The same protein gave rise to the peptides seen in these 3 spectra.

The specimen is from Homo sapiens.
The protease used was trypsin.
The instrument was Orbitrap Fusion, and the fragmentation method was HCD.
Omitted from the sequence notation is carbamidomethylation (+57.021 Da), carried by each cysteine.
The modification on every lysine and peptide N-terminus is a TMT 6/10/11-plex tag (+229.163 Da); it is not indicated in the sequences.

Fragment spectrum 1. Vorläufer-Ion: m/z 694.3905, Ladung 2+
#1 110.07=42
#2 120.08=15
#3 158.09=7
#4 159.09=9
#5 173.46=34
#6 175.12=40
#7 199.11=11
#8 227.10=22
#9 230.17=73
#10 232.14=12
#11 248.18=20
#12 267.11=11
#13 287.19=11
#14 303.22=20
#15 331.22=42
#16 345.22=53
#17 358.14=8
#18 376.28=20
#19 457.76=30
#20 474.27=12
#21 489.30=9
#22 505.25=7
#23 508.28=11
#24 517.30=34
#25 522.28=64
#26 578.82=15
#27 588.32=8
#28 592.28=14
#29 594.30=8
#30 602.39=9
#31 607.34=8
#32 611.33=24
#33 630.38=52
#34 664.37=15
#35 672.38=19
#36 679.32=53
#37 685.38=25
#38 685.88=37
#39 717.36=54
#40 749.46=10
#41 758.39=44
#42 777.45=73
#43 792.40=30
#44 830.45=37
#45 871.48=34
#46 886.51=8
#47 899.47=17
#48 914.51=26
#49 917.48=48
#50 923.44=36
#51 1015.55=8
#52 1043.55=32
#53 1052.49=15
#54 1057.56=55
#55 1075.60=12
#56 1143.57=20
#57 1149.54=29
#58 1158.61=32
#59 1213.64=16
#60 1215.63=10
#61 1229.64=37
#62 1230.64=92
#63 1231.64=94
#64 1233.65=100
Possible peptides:
- TWLFHEIGR: 99%
Explained peaks: imm H = 110.07, imm F = 120.08, y1-17 = 158.09, imm W = 159.09, y1 = 175.12, tag ion = 230.17, y2 = 232.14, internal HE = 267.11, a1 = 303.22, b1 = 331.22, y3 = 345.22, b5(2+) = 457.76, y4 = 474.27, a2 = 489.30, b2 = 517.30, b6(2+) = 522.28, b7(2+) = 578.82, y5-17 = 594.30, a3 = 602.39, b8(2+) = 607.34, y5 = 611.33, b3 = 630.38, precursor-18(2+) = 685.38, precursor-17(2+) = 685.88, a4 = 749.46, y6 = 758.39, b4 = 777.45, y7 = 871.48, a5 = 886.51, b5 = 914.51, a6 = 1015.55, b6 = 1043.55, y8 = 1057.56

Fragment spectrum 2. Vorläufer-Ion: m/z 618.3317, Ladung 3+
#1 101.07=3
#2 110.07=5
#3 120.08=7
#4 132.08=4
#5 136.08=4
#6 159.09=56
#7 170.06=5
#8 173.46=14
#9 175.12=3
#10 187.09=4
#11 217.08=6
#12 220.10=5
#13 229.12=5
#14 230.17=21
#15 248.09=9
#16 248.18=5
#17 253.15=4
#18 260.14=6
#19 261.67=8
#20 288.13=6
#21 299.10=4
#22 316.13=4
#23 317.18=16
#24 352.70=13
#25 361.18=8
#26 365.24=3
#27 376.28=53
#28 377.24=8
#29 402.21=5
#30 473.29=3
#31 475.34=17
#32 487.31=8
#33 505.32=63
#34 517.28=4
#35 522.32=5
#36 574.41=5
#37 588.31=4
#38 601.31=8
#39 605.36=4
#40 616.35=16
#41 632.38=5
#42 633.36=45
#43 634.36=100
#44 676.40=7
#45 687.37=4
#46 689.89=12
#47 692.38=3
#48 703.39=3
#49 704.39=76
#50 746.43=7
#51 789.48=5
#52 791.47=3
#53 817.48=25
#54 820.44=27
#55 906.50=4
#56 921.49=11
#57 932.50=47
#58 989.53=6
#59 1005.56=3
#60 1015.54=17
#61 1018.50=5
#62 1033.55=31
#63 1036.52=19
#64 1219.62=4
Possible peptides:
- FQQAIDTWEEK: 99%
Explained peaks: imm Q = 101.07, imm F = 120.08, imm W = 159.09, internal DT = 217.08, internal ID = 229.12, tag ion = 230.17, internal TW-28 = 260.14, internal TW = 288.13, internal WE = 316.13, y1 = 376.28, b1 = 377.24, y4-17(2+) = 402.21, y2-18 = 487.31, y2 = 505.32, a3 = 605.36, y3-18 = 616.35, b3 = 633.36, y3 = 634.36, a4 = 676.40, b4-17 = 687.37, b4 = 704.39, a5 = 789.48, b5 = 817.48, y4 = 820.44, y5 = 921.49, b6 = 932.50, a7 = 1005.56, b7-18 = 1015.54, y6-18 = 1018.50, b7 = 1033.55, y6 = 1036.52, b8 = 1219.62

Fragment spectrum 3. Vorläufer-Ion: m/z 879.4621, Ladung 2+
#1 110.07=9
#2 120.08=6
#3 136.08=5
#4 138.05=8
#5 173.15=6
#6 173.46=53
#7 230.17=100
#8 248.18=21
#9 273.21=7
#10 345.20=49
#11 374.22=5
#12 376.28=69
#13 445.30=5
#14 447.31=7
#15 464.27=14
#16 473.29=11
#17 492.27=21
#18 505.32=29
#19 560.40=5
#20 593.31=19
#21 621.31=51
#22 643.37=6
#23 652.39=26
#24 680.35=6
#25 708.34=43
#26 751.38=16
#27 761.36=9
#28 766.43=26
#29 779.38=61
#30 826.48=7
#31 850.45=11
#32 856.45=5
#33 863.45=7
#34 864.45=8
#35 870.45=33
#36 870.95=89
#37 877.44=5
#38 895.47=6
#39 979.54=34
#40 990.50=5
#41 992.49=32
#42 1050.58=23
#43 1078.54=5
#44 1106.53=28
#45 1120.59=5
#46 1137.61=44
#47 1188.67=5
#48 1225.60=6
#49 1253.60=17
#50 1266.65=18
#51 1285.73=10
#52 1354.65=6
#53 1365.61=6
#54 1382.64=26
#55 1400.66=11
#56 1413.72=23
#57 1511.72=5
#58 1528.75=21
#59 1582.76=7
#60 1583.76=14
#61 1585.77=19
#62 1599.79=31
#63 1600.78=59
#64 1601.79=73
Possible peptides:
- DFESAVNNFEK: 99%
Explained peaks: imm F = 120.08, tag ion = 230.17, b1 = 345.20, y1 = 376.28, a2 = 464.27, b2 = 492.27, y2 = 505.32, a3 = 593.31, b3 = 621.31, y3 = 652.39, a4 = 680.35, b4 = 708.34, a5 = 751.38, b5-18 = 761.36, y4 = 766.43, b5 = 779.38, y5-17 = 863.45, precursor-18(2+) = 870.45, precursor-17(2+) = 870.95, y6 = 979.54, b7 = 992.49, y7 = 1050.58, a8 = 1078.54, b8 = 1106.53, y8-17 = 1120.59, y8 = 1137.61, a9 = 1225.60, b9 = 1253.60, y9 = 1266.65, a10 = 1354.65, b10-17 = 1365.61, b10 = 1382.64, y10 = 1413.72

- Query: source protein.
  Outer dynein arm-docking complex subunit 4 (ODAD4, Q96NG3).

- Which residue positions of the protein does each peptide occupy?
  FQQAIDTWEEK (376-386), TWLFHEIGR (397-405), DFESAVNNFEK (452-462).

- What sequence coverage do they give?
  5% (31 of 672 residues).